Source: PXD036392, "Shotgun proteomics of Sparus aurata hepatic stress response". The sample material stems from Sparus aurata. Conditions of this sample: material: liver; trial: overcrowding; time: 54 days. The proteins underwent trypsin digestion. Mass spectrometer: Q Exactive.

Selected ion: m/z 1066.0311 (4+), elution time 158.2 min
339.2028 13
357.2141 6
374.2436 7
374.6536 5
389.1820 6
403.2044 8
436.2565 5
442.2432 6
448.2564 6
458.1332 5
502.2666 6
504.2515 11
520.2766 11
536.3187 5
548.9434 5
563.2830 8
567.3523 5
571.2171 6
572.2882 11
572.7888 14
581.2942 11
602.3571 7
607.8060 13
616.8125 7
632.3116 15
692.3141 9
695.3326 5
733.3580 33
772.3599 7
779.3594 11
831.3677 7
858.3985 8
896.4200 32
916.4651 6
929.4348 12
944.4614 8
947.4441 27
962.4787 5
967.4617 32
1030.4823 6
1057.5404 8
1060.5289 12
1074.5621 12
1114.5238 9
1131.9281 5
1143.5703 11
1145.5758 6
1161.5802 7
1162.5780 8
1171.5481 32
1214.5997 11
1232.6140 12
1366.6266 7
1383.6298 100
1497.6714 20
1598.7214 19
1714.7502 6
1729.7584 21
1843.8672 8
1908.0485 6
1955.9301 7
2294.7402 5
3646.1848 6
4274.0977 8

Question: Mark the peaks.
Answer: 1383.6298 = y12+; 733.3580 = y6+; 1171.5481 = y10+; 896.4200 = y7+; 967.4617 = y8+; 947.4441 = b10+; 1729.7584 = y15+; 1497.6714 = y13+; 1598.7214 = y14+; 632.3116 = y5+; 339.2028 = b4-H2O+; 929.4348 = b10-H2O+; 1060.5289 = b11+; 1232.6140 = b13+; 504.2515 = y4+; 520.2766 = b5+; 1143.5703 = b12-H2O+; 1214.5997 = b13-H2O+; 779.3594 = b8+; 1114.5238 = y9+; 692.3141 = y12++; 1162.5780 = b12+ 13C; 858.3985 = b9-H2O+; 403.2044 = y3+; 1161.5802 = b12+; 374.2436 = internal-IFL; 1955.9301 = y17+; 502.2666 = b5-H2O+; 357.2141 = b4+; 567.3523 = internal-PALTAI

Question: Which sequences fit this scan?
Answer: IATAYGSDPALTAILNNMDIFLLIMTNPDGFAYTQTNNR (99%)